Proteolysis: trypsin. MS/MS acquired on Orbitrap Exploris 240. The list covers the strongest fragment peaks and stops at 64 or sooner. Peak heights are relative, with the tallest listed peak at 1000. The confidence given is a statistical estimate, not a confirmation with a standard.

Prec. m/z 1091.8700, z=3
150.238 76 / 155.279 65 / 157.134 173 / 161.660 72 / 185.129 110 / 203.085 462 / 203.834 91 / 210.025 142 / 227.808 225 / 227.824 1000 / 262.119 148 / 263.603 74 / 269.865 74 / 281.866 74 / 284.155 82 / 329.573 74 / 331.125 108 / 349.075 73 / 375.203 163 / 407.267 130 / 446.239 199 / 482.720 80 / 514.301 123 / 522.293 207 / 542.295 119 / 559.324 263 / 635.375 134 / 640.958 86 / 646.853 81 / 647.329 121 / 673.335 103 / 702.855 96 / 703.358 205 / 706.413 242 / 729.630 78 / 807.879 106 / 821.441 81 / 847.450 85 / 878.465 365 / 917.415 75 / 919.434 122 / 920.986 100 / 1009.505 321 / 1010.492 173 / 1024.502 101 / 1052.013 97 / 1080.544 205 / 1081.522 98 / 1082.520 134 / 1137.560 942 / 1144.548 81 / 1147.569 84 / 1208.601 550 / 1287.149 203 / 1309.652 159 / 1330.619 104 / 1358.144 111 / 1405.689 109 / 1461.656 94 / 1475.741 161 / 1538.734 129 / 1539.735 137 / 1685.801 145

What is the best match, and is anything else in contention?
ALFNLMNDTQKQALFDNTAGAMGDALDFIK
Confidence: 99%
Other contenders: nothing close

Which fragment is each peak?
mz,ion
407.267,y3
522.293,y4
635.375,y5
706.413,y6
821.441,y7
878.465,y8
1009.505,y9
1080.544,y10
1137.560,y11
1208.601,y12
1309.652,y13
1538.734,y15
1685.801,y16
1358.144,y25²⁺
185.129,b2
446.239,b4
559.324,b5
919.434,b8
702.855,b12²⁺
1475.741,b13
1405.689,y14-H2O
542.295,b5-NH3
673.335,b6-NH3
1024.502,b18-H2O²⁺
157.134,a2
203.085,AM internal
262.119,FN internal
331.125,NDT internal
375.203,LFN internal
1539.735,y15+i

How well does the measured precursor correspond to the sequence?
Calculation gives m/z 1091.8688, hence an error of +1.1 ppm.

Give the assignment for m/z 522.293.
At m/z 522.293: y4, corresponding to the last 4 residues (DFIK), charge 1+.

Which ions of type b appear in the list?
b2, b4, b5, b8, b12 and b13.

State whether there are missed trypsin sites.
1 in total, after K11.